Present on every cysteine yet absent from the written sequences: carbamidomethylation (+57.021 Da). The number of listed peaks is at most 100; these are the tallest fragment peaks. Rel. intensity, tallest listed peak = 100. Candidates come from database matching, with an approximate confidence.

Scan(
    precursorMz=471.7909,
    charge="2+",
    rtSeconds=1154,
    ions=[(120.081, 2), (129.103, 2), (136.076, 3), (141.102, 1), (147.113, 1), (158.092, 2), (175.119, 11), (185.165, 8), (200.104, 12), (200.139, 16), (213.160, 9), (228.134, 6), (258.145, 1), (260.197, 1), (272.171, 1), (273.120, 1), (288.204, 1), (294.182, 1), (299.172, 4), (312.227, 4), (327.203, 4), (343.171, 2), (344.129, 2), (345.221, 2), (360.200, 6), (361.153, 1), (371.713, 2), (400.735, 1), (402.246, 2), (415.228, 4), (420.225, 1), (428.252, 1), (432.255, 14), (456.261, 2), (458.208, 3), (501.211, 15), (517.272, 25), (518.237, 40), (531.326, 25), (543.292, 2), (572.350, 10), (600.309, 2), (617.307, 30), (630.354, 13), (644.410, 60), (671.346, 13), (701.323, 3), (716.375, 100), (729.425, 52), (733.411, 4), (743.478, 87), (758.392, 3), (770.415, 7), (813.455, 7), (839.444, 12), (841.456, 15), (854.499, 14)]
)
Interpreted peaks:
- y7, 743.478
- y6, 644.410
- y5, 531.326
- y4, 432.255
- b2, 200.104
- y1, 175.119
- y4-NH3, 415.228
- b3, 299.172
- internal VLV, 312.227
- y3, 345.221
- y1-NH3, 158.092
- internal SGL, 258.145
- y2, 288.204
Rank 1: AQVLVSGLR (near certain, 99%)
Monoisotopic mass: 941.5658 Da; Cleavages seen: 7 of 8; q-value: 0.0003; Measured neutral mass: 941.567 Da; Order not shown by the fragments: A1-Q2

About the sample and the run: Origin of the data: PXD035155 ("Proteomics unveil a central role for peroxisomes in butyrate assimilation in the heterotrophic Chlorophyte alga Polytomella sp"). The origin of the sample is Polytomella sp. SAG 198.80. Recorded for this sample: strain: SAG 198.80; material: cells; medium: HBP medium with butyrate (1 gC/L); time: exponential growth phase. Peptides were produced with trypsin as the protease. Mass spectrometer used: Q Exactive HF.